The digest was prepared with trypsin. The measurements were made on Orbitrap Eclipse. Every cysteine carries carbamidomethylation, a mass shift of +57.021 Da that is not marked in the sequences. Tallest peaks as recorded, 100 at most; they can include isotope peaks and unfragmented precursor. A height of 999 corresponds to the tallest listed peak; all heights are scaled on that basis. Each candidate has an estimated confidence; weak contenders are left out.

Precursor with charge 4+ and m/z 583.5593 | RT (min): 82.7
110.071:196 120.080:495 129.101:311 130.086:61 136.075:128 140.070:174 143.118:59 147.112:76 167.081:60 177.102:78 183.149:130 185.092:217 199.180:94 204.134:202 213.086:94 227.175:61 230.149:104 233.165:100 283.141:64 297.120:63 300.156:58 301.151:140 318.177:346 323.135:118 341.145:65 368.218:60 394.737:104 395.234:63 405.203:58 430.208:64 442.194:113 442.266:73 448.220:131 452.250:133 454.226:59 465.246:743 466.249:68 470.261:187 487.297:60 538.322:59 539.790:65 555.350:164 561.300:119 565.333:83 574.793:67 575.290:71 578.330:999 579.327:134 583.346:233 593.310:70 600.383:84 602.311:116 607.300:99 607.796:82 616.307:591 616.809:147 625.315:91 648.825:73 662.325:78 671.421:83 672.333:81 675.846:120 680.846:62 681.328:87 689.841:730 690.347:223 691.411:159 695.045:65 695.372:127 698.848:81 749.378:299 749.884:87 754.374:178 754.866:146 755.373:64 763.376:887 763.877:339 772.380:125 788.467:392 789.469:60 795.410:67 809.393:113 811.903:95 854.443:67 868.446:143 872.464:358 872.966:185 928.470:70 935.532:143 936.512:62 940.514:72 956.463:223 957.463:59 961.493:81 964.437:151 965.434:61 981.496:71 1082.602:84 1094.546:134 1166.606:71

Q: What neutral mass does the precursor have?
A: 2330.208 Da, i.e. (m/z − 1.00728) × 4.

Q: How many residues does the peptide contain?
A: The peptide has 20 residues.

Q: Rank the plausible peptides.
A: ETQTKPEGQIHFFPIIFNGK (confident)

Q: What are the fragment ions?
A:
y1 +K 147.112
y2 +G 204.134
y3 +N 318.177
y4 +F 465.246
y5 +I 578.330
y6 +I 691.411
y7 +P 788.467
y7++ 394.737
y8 +F 935.532
y9 +F 1082.602
y15++ 872.464
y16++ +K 936.512
b11++ 625.315
b12++ +F 698.848
b13++ +F 772.380
y1-H2O 129.101
y1-NH3 130.086
y3-NH3 301.151
y4-NH3 448.220
y5-NH3 561.300
b2-H2O 213.086
b3-H2O 341.145
b4-H2O 442.194
b10-H2O 1094.546
b11-H2O++ 616.307
b12-H2O++ 689.841
b13-H2O++ 763.376
b14-H2O++ 811.903
b15-H2O++ 868.446
internal-II-CO 199.180
internal-II 227.175
internal-TK 230.149
internal-PEGQIH 662.325
imm(H) 110.071
imm(F) 120.080
y4 iso1 466.249
b11-H2O++ iso1 616.809
b12-H2O++ iso1 690.347
b13-H2O++ iso1 763.877
y7 iso1 789.469
y15++ iso1 872.966

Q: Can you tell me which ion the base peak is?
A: m/z 578.330, ion y5, the last 5 residues (IFNGK), charge 1+.